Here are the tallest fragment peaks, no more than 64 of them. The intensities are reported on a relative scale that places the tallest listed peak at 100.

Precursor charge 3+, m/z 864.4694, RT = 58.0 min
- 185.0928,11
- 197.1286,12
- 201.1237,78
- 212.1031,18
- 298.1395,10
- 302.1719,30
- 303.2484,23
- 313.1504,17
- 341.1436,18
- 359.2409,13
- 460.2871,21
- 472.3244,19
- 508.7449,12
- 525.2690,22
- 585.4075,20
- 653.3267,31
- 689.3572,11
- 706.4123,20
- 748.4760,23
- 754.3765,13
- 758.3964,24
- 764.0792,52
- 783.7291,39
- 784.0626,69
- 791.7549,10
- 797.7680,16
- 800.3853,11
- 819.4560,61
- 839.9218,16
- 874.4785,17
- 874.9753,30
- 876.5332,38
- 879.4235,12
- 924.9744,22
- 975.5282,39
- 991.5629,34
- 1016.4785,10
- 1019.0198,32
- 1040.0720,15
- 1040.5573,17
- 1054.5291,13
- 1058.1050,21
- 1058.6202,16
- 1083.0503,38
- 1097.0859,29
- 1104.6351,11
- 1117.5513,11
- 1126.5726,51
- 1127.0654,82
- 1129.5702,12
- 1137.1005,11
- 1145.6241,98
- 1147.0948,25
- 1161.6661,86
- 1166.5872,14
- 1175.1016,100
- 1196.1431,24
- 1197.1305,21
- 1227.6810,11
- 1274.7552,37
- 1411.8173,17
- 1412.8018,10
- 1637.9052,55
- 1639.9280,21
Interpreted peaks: 359.2409 (y2); 472.3244 (y3); 585.4075 (y4); 748.4760 (y5); 876.5332 (y6); 991.5629 (y7); 1104.6351 (y8); 1161.6661 (y9); 1274.7552 (y10); 1411.8173 (y11); 706.4123 (y11++); 1637.9052 (y13); 819.4560 (y13++); 1040.0720 (y16++); 1097.0859 (y17++); 1145.6241 (y18++); 764.0792 (y18+++); 1196.1431 (y19++); 797.7680 (y19+++); 201.1237 (b2); 302.1719 (b3); 874.4785 (y14-H2O++); 874.9753 (y14-NH3++); 1137.1005 (y18-NH3++); 212.1031 (int PN); 313.1504 (int TPN); 341.1436 (int PNE); 525.2690 (int PNEK(prop)); 653.3267 (int PNEK(prop)Q)
Top hit: SITPNEK(prop)QPEHLGLDQYIIK(prop)R, fairly confident
Molecular formula: C116H187N31O36
Monoisotopic mass: 2590.3755 Da
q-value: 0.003
From protein: Calcium uptake protein 1, mitochondrial (MICU1, Q9BPX6)
Residues: 155-175
Species: Homo sapiens
Stretches of unproven order: S1-I2, E6-Q8, P9-E10, K20-R21

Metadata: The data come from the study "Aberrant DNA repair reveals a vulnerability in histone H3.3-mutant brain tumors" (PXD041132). Taxon: Homo sapiens. Recorded for this sample: strain: U2OS; material: cells (histone gel bands from total extract). For digestion, trypsin was used. Spectra were acquired by HCD fragmentation; the instrument was Q Exactive HF.